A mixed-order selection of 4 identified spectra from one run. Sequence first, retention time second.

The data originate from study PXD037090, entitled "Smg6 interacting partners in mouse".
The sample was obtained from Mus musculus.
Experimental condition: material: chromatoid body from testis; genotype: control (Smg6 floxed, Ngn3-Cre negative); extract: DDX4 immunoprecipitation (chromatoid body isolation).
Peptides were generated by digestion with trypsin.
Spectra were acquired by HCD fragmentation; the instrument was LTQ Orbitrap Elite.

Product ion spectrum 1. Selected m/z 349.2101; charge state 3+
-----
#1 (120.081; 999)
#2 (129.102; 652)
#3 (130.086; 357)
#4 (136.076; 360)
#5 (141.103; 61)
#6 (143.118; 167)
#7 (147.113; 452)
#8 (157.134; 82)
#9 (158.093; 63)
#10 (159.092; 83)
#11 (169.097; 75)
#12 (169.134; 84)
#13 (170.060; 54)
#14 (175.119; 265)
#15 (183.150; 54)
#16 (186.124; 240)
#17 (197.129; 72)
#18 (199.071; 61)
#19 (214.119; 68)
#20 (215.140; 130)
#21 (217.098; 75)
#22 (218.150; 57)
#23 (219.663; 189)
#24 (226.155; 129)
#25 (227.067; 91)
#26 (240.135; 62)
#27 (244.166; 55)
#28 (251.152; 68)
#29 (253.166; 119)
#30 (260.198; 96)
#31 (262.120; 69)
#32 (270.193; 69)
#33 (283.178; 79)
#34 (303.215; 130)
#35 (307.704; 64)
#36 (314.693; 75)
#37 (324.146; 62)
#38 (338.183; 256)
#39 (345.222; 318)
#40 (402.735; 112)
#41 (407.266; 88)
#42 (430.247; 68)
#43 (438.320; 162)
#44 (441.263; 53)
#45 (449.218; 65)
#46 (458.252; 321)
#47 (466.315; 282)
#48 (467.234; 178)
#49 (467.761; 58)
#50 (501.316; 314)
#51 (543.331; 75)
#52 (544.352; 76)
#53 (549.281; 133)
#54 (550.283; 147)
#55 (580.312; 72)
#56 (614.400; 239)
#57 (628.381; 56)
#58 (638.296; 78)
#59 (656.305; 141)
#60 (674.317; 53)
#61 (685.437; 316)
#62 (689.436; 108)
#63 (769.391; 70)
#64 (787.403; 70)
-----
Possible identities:
  FNVAITRPK, 99%
Peak labels:
ion	m/z
imm. F	120.081
y1-H2O	129.102
y1	147.113
y1-NH3	130.086
y6	685.437
y4	501.316
y5	614.400
y2-H2O	226.155
b2	262.120
y5++	307.704
y2	244.166
y8-NH3++	441.263
Elution time: 12.7 minutes

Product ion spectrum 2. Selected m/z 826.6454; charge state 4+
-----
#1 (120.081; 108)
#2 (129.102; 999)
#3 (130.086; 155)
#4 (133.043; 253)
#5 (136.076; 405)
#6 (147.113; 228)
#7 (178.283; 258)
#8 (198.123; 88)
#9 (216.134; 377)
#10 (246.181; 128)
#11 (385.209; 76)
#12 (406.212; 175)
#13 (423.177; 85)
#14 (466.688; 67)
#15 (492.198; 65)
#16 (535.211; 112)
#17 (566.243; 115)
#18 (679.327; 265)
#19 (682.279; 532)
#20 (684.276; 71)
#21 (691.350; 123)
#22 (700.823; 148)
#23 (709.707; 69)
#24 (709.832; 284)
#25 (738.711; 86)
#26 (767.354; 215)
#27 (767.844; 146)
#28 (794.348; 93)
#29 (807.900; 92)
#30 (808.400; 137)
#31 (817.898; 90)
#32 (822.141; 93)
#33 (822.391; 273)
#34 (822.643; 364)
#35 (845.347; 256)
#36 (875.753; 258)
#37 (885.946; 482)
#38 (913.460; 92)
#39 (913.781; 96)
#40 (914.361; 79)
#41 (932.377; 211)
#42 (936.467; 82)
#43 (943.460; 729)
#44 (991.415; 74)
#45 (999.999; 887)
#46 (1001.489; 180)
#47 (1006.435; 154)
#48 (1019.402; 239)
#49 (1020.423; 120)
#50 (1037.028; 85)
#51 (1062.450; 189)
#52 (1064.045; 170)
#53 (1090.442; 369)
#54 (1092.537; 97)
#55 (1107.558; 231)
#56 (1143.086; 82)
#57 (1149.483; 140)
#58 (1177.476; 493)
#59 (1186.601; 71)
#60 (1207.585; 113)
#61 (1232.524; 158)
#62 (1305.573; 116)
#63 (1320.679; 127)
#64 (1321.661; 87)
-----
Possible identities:
  RMC(cam)SFYSSASKLDGVILRPEPDDLC(cam)C(cam)VK, 99%
Peak labels:
ion	m/z
y1-H2O	129.102
y17++	999.999
y16++	943.460
b5	682.279
b10	1177.476
y15++	885.946
imm. Y	136.076
int. SK	216.134
b9	1090.442
p-NH3++++ M+1	822.643
b12++	709.832
p-NH3++++	822.391
y5	679.327
b23+++	875.753
b6	845.347
imm. C(cam)	133.043
b8	1019.402
y19++	1107.558
y1	147.113
b13++	767.354
b7	932.377
a9	1062.450
y3	406.212
y18++	1064.045
y10	1232.524
y1-NH3	130.086
y8	1006.435
b12-H2O++	700.823
a10	1149.483
y13++ M+1	808.400
y2	246.181
b18+++	691.350
b11	1305.573
y4	566.243
b4	535.211
imm. F	120.081
y6	794.348
p-H2O++++	822.141
y13++	807.900
b24+++	913.460
int. SK-H2O	198.123
y19+++	738.711
b6++	423.177
y20++	1143.086
b7-H2O	914.361
int. LDGV	385.209
a8	991.415
y21++	1186.601
y18+++	709.707
b7++	466.688
Elution time: 23.0 minutes

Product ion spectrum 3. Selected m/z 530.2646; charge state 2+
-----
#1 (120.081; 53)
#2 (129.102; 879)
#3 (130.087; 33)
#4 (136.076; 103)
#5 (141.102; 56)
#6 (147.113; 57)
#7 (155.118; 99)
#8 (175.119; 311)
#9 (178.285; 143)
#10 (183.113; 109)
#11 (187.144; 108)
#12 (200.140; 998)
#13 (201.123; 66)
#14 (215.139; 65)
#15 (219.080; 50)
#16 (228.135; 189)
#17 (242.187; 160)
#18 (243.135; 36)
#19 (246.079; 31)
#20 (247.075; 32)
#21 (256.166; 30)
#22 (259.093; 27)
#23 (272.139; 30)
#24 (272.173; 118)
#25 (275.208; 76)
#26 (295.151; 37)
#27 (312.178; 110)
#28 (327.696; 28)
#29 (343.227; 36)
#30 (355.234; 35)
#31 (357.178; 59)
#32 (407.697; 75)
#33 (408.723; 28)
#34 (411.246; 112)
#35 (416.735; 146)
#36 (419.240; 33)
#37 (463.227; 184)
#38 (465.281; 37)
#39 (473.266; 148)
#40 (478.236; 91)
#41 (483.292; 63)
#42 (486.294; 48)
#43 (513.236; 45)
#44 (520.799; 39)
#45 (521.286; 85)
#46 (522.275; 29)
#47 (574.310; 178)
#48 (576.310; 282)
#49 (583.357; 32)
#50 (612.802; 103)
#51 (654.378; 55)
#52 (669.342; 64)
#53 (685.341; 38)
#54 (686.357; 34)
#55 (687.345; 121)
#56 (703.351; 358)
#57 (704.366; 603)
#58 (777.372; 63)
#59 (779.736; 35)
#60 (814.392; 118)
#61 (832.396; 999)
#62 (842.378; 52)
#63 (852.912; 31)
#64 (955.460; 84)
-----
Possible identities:
  NIEEYVHR, 99%
Peak labels:
ion	m/z
y6	832.396
a2	200.140
y5	703.351
y1	175.119
b2	228.135
y4	574.310
y6-H2O	814.392
y3	411.246
y2	312.178
imm. Y	136.076
y6-H2O++	407.697
int. IE-CO	215.139
b3	357.178
y5-H2O	685.341
y2-NH3	295.151
int. IE	243.135
int. EE	259.093
Elution time: 12.0 minutes

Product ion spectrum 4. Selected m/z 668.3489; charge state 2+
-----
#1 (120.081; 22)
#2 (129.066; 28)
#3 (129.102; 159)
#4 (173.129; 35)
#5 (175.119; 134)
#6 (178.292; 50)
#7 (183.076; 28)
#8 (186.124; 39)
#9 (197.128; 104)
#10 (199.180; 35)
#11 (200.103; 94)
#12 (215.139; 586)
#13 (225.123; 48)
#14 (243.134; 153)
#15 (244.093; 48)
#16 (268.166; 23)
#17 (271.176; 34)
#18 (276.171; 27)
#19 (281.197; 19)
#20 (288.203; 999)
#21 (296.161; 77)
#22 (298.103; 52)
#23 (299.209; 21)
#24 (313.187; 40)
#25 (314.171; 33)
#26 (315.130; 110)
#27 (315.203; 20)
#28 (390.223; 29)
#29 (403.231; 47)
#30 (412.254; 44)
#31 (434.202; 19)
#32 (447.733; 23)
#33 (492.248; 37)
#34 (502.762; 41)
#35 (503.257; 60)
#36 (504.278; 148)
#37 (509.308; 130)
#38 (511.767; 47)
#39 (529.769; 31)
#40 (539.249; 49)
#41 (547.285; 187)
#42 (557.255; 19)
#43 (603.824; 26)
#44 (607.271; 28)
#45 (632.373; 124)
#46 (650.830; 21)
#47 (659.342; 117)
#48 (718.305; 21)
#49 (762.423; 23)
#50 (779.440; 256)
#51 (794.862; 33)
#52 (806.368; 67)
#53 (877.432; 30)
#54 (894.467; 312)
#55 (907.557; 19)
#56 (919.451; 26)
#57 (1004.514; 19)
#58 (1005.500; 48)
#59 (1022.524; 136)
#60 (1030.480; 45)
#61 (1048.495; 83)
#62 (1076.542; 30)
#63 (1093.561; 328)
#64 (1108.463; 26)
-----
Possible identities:
  EIAQDFKTDLR, 99%
Peak labels:
ion	m/z
y2	288.203
a2	215.139
y9	1093.561
y7	894.467
y6	779.440
y9++	547.285
b2	243.134
y4	504.278
y8	1022.524
y1	175.119
y5	632.373
p-H2O++	659.342
int. AQD	315.130
int. AQ	200.103
b9	1048.495
b3-H2O	296.161
y8-NH3++	503.257
b5-H2O	539.249
b2-H2O	225.123
y8-NH3	1005.500
int. QD	244.093
y3	403.231
y8++	511.767
b9-H2O	1030.480
y8-H2O++	502.762
int. IAQ	313.187
int. DFKT	492.248
y2-NH3	271.176
b3	314.171
y7-NH3	877.432
y9-NH3	1076.542
y6++	390.223
int. FK	276.171
y10++	603.824
y7++	447.733
imm. F	120.081
b5	557.255
y8-H2O	1004.514
Likely interfering peptide: GKLEAIITPPPAK (2+), giving b2 186.124, b3 299.209, y3 315.203, y4 412.254, y5 509.308, y9 907.557
Elution time: 15.1 minutes